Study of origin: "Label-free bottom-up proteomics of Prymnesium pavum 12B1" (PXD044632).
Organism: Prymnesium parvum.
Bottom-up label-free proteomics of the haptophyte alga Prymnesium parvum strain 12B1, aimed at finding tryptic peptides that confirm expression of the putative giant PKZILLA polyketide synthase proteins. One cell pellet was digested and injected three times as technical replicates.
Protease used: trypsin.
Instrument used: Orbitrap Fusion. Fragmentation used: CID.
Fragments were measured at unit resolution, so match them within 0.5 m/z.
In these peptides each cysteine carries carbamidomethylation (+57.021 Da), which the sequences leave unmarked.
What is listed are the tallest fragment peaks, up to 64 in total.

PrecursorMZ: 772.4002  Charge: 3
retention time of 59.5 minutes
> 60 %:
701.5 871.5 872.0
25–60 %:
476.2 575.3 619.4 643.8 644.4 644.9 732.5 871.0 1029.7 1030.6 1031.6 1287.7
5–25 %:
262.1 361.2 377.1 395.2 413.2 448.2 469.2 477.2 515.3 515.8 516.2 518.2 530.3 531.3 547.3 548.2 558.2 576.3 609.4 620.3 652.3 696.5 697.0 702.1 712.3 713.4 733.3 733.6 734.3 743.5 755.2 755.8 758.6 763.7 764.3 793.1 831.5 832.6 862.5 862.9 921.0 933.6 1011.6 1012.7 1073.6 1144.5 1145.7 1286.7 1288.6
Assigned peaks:
518.2  y4
619.4  y5
732.5  y6
831.5  y7
1029.7  y9
515.3  y9²⁺
1144.5  y10
758.6  y13²⁺
871.5  y15²⁺
921.0  y16²⁺
652.3  y17³⁺
476.2  b4
575.3  b5
1286.7  b11
643.8  b11²⁺
1011.6  y9-H2O
448.2  a4
477.2  b4 isotope
620.3  y5 isotope
733.3  y6 isotope
Assignment: VDFNVPQDKKDPTVITNTQR
Estimated probability: 90%
Other contenders: n/a
Elemental formula: C100H163N29O34; Explained intensity: 36%; Protein match: Phosphoglycerate kinase (AB1Y20_015805, A0AB34K1V0); Residues: 23-42; Organism: Prymnesium parvum; Order taken from the database: V1-F3, P6-Q7, D8-K10, P12-T13, N17-R20